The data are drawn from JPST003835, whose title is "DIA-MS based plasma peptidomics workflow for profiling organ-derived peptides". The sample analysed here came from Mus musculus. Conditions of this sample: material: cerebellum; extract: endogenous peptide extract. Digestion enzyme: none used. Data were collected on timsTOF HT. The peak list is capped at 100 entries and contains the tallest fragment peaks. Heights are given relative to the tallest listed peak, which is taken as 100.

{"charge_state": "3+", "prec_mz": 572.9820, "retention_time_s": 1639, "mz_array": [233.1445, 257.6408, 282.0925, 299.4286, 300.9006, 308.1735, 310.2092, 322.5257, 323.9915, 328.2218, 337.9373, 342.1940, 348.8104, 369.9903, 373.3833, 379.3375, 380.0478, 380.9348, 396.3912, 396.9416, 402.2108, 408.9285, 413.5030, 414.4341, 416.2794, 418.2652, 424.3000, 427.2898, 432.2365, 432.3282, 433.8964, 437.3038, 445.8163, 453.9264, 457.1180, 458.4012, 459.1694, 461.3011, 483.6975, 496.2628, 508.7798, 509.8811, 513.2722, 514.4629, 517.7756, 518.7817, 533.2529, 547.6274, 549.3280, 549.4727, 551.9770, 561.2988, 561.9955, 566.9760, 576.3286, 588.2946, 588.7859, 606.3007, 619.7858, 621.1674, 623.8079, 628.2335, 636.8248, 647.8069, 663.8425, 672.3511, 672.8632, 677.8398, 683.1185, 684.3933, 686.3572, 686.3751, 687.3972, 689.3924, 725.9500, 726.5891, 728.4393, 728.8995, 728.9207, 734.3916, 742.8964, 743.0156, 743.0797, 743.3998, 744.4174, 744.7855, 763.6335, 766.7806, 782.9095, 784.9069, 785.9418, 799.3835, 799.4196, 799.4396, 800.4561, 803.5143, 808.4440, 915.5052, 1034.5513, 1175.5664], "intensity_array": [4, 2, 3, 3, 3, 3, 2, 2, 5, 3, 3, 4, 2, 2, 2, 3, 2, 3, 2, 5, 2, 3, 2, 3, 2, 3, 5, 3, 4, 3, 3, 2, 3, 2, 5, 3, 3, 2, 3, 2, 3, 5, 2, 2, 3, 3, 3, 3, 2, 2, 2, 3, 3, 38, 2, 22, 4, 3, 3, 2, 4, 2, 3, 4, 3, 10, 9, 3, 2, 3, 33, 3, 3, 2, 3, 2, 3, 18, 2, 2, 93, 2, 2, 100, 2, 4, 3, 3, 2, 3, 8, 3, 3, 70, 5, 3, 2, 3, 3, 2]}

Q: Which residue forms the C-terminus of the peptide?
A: T (threonine).

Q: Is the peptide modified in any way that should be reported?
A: Nope.

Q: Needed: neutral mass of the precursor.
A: 1715.924 Da, calculated as (m/z − 1.00728) × 3.

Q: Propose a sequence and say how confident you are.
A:
  NELRVAPEEHPVLLT, probability 99%

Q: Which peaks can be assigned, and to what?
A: 743.40 [b13 2+ isotope], 742.90 [b13 2+], 799.44 [b14 2+], 566.98 [p-H2O 3+], 686.36 [b12 2+], 588.29 [b10 2+], 342.19 [b6 2+], 508.78 [y9-H2O 2+], 636.82 [b11 2+], 328.22 [y3-H2O], 427.29 [y4-H2O], 517.78 [y9 2+], 677.84 [b12-NH3 2+], 1034.55 [y9], 734.39 [b13-NH3 2+], 513.27 [b4], 1175.57 [b10], 808.44 [y7], 728.92 [y13-NH3 2+]

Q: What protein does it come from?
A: Actin, cytoplasmic 2 (Actg1, P63260), residues 92 to 106 (other genes whose proteins hold it: 1).

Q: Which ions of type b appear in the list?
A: b4, b6, b10, b11, b12, b13 and b14.